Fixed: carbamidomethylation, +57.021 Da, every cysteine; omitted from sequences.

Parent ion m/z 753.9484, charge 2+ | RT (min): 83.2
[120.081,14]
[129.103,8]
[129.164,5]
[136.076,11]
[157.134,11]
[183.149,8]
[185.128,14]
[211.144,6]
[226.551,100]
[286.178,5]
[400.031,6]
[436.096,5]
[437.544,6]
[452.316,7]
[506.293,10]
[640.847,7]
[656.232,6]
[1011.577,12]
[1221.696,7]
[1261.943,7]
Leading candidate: ALTPLPQVAELINK
Conf.: 60%
Peak identities: b2 = 185.128, y9 = 1011.577, a2 = 157.134, y9++ = 506.293, y1-H2O = 129.103, y11 = 1221.696, b3 = 286.178

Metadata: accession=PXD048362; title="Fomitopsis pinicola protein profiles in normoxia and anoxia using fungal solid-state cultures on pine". organism=Fomitopsis pinicola. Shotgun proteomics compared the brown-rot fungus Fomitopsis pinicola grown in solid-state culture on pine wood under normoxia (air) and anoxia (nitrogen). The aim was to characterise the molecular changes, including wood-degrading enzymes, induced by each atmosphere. For digestion, trypsin was used. Spectra were acquired on Orbitrap Exploris 480.